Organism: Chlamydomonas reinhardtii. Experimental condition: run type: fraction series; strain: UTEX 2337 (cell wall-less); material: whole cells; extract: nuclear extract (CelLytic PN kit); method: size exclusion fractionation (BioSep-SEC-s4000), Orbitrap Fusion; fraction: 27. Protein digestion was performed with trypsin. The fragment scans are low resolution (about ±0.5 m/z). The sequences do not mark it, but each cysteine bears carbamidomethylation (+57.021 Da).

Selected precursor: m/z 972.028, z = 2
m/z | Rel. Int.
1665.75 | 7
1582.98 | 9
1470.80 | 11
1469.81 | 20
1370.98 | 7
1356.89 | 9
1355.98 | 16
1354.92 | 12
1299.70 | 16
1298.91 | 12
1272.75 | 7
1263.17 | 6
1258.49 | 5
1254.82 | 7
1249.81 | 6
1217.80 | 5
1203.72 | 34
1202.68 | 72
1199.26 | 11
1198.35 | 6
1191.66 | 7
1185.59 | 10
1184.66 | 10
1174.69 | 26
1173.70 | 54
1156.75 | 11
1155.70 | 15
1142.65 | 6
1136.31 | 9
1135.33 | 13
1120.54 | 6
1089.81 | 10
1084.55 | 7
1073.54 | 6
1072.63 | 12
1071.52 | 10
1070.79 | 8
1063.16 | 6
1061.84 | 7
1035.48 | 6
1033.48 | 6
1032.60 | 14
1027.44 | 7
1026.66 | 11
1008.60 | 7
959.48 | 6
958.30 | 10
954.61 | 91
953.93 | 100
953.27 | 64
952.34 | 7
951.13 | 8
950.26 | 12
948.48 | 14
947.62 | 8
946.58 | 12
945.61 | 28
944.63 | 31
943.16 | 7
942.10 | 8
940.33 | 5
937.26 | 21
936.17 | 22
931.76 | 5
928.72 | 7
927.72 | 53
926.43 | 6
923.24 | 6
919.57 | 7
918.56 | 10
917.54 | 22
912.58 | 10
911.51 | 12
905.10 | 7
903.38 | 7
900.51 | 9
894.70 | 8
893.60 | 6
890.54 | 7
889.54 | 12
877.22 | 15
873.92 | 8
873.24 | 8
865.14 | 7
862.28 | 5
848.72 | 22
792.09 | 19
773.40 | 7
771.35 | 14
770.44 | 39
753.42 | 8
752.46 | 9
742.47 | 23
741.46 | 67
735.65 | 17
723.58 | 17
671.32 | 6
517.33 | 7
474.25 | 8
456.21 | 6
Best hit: QDVSQLVFDGLPAVLLGTA
Estimated probability: 99%
PTMs: none
Theoretical neutral mass: 1942.0411 Da
Explained intensity: 39%
Bonds covered: 8 of 18
Species: Chlamydomonas reinhardtii
Observed mass: 1942.041 Da
Residues the ladder does not order: Q1-L6, G10-L11, A13-V14, L16-A19
Ions assigned: 474.25 [y5], 671.32 [b6], 723.58 [y8-H2O], 741.46 [y8], 752.46 [b7-H2O], 770.44 [b7], 771.35 [b7 iso1], 889.54 [a8], 893.60 [y10-H2O], 900.51 [b8-NH3], 911.51 [y10], 917.54 [b8], 918.56 [b8 iso1], 1008.60 [y11-H2O], 1026.66 [y11], 1032.60 [b9], 1033.48 [b9 iso1], 1071.52 [b10-H2O], 1072.63 [b10-NH3], 1073.54 [b10-NH3 iso1], 1155.70 [y12-H2O], 1156.75 [y12-H2O iso1], 1173.70 [y12], 1174.69 [y12 iso1], 1184.66 [b11-H2O], 1202.68 [b11], 1203.72 [b11 iso1], 1254.82 [y13-H2O], 1272.75 [y13], 1299.70 [b12], 1469.81 [b14], 1470.80 [b14 iso1], 1582.98 [b15]